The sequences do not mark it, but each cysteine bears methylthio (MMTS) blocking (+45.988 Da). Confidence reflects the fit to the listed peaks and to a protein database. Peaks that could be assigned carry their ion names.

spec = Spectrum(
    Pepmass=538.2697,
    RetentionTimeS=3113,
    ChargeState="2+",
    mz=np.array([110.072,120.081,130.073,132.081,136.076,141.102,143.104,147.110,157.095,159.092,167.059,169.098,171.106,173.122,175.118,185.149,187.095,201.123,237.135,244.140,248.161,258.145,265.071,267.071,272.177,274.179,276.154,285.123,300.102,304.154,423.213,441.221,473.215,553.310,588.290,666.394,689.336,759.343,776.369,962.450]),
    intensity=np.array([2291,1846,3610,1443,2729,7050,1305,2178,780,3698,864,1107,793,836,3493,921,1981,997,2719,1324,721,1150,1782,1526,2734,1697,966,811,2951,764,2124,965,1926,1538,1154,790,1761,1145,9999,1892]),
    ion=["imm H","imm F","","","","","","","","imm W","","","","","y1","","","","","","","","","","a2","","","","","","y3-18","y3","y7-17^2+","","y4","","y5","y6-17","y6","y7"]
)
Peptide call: LWSTFHER
Estimated probability: 0.99
Modified residues: none | Calculated mass: 1074.5247 Da | Matched intensity: 44% | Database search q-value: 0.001 | From protein: aldose reductase (AKR1E2, A0A8V0YKB8) | Location: 79-86 | Residues the ladder does not order: H6-E7

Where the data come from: Sample origin: Gallus gallus. Spleen homogenized in SDS buffer, FASP digestion with trypsin/LysC after TCEP reduction and MMTS alkylation; nanoAcquity UPLC RP-18 160 min gradient, Q Exactive, data-dependent top-12 MS/MS, label-free quantification. The sample: strain: specific-pathogen-free White Leghorn; material: spleen; time: 4 days post-infection. Digestion enzyme: trypsin. Data acquired on Q Exactive.